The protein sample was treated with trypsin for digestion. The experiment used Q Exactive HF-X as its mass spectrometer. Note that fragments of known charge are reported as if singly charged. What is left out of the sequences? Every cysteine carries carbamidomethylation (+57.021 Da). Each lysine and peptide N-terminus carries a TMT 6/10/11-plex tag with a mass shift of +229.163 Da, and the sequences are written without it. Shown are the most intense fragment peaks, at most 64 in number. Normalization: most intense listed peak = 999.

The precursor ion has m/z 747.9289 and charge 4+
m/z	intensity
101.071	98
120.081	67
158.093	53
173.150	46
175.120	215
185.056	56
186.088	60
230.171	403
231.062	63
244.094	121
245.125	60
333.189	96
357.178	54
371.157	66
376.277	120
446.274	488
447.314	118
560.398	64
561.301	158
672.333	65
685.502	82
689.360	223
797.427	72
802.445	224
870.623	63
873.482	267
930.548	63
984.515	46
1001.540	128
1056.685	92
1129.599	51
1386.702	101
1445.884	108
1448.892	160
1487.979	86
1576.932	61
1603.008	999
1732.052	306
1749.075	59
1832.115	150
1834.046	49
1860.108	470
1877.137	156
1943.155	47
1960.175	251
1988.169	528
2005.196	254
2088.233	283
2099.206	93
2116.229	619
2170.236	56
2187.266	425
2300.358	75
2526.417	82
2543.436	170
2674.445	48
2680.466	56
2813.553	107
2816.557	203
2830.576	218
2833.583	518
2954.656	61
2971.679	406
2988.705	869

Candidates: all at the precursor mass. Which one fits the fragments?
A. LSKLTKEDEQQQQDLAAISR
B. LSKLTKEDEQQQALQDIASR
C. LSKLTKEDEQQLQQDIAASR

Answer: B
Matched b and y ions stand at 14 for A, 19 for B and 11 for C.

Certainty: high, 99%
Peak labels: 101.071 = imm(Q) | 158.093 = y1-NH3 | 175.120 = y1 | 230.171 = cleaved tag | 244.094 = internal QD | 245.125 = y2-NH3 | 333.189 = y3 | 357.178 = internal LQD | 446.274 = y4 | 561.301 = y5 | 672.333 = y6-NH3 | 689.360 = y6 | 802.445 = y7 | 873.482 = y8 | 984.515 = y9-NH3 | 1001.540 = y9 | 1129.599 = y10 | 1386.702 = y12 | 1487.979 = b7 | 1603.008 = b8 | 1732.052 = b9 | 1832.115 = a10 | 1860.108 = b10 | 1960.175 = a11 | 1988.169 = b11 | 2088.233 = a12 | 2099.206 = b12-NH3 | 2116.229 = b12 | 2170.236 = b13-NH3 | 2187.266 = b13 | 2300.358 = b14 | 2526.417 = b16-NH3 | 2543.436 = b16 | 2988.705 = p